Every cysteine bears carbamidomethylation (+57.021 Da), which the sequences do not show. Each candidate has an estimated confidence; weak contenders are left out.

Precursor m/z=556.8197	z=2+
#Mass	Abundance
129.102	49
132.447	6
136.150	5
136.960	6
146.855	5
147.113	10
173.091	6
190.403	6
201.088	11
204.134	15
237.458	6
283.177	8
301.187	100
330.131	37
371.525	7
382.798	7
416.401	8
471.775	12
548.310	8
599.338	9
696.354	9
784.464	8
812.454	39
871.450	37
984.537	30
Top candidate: KLDEINVPGK - 99%
Precursor error: +1.0 ppm; Backbone bonds with an ion: 6 of 9; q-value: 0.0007; Source protein: non-specific serine/threonine protein kinase (LOC113494818, A0A7E5VLD4); Protein positions: 479-488; Organism: Trichoplusia ni; Neutral mass: 1111.625 Da; Order taken from the database: D3-I5, N6-V7
Assignments: 129.102 (y1-H2O), 147.113 (y1), 204.134 (y2), 283.177 (y3-H2O), 301.187 (y3), 548.310 (p-NH3²⁺), 599.338 (b5), 696.354 (b6-NH3), 812.454 (b7), 871.450 (y8), 984.537 (y9)

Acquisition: Species in the dataset: Spodoptera frugiperda and Trichoplusia ni. The sample: strain: High Five; material: cells; extract: tryptic peptides, high pH reversed-phase prefractionated; method: MaxQuant Andromeda peak list, HCD FTMS. Digestion: trypsin. The peak lists were processed by MaxQuant, which moves fragments of known charge to their 1+ m/z.